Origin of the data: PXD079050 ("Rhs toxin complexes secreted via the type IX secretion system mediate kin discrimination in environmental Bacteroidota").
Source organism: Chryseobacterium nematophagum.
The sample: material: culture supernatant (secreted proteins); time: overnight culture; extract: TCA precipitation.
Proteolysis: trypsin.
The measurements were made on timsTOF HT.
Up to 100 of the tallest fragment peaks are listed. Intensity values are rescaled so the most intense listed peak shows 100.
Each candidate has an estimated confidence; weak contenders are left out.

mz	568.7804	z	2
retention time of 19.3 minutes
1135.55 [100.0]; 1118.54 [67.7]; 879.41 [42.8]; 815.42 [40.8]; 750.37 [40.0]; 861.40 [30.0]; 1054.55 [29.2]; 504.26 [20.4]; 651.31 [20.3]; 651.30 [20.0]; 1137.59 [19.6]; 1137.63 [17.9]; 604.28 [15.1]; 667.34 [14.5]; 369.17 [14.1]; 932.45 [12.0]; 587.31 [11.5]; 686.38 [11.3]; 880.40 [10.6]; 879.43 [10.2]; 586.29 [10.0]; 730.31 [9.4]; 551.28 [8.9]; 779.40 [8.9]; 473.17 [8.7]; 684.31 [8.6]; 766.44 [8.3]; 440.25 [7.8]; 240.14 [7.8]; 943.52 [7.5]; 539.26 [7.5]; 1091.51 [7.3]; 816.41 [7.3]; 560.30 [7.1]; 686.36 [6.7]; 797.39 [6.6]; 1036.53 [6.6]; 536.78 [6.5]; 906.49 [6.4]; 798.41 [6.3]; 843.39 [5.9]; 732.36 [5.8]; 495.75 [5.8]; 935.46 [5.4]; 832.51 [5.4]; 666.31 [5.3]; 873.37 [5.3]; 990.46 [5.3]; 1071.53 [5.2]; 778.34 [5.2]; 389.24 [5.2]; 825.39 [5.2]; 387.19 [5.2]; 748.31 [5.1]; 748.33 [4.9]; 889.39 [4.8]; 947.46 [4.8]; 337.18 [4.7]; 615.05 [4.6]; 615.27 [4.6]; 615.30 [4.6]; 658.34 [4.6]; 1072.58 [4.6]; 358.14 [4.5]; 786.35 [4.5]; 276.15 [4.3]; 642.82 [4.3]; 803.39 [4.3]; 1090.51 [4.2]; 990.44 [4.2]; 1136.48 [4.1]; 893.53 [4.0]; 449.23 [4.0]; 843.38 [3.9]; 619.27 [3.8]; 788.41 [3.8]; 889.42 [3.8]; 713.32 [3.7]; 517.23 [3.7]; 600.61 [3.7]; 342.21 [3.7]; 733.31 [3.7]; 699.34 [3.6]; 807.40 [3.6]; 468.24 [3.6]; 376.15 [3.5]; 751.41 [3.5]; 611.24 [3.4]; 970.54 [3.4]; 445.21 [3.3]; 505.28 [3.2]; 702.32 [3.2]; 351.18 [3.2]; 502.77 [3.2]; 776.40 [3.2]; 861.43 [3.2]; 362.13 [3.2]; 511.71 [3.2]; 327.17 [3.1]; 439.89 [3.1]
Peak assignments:
  276.15 y2
  389.24 y3
  504.26 y4
  651.31 y5
  750.37 y6
  879.41 y7
  387.19 b3
  748.31 b6
  861.40 b7
  990.44 b8
  732.36 y6-H2O
  815.42 y7-CH4SO
  495.75 y8-NH3(2+)
  240.14 b2-H2O
  369.17 b3-H2O
  468.24 b4-H2O
  615.27 b5-H2O
  730.31 b6-H2O
  843.39 b7-H2O
  536.78 p-CH4SO(2+)
  358.14 internal-EVM(ox)-H2O
  362.13 internal-VM(ox)D
  376.15 internal-EVM(ox)
Call: EKEVM(ox)DLEK
Reliability: very high, 99%
Calculated monoisotopic mass: 1135.5431 Da | Error: +2.8 ppm | Protein match: OmpH family outer membrane protein (D1631_04800, A0A3M7TJK4) | Residues: 87-95 | Organism: Chryseobacterium nematophagum | Measured neutral mass: 1135.546 Da